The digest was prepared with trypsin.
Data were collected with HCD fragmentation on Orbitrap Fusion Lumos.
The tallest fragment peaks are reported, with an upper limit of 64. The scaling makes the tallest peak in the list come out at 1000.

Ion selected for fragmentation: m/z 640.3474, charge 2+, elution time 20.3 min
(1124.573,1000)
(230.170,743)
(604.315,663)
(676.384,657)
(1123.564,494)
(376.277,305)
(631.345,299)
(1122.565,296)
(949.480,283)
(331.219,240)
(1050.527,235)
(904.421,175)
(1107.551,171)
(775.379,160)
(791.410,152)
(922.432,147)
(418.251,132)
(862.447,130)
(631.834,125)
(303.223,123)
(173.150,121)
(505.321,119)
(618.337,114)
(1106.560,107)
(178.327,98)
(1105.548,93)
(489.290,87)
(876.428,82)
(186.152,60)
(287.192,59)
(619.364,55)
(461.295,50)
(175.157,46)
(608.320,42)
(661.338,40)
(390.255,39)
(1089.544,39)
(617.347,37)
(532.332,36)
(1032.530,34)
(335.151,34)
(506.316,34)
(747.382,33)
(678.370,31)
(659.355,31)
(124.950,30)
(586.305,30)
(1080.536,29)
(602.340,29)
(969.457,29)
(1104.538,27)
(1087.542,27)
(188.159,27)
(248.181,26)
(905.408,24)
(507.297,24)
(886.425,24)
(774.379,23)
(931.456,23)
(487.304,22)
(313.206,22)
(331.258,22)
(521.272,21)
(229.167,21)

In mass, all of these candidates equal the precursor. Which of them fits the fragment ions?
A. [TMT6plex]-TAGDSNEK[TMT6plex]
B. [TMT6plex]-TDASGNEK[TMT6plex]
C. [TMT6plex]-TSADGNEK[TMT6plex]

C ([TMT6plex]-TSADGNEK[TMT6plex]).

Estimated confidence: 0.99
Fragment annotation: 230.170 (intact tag); 604.315 (b4); 676.384 (y4); 376.277 (y1); 631.345 (precursor-H2O++); 949.480 (y7); 331.219 (b1); 904.421 (b7); 775.379 (b6); 791.410 (y5); 418.251 (b2); 862.447 (y6); 631.834 (precursor-NH3++); 303.223 (a1); 505.321 (y2); 489.290 (b3); 876.428 (a7); 619.364 (y3); 461.295 (a3); 661.338 (b5); 390.255 (a2); 747.382 (a6); 659.355 (y4-NH3); 586.305 (b4-H2O); 602.340 (y3-NH3); 774.379 (y5-NH3); 487.304 (y2-H2O)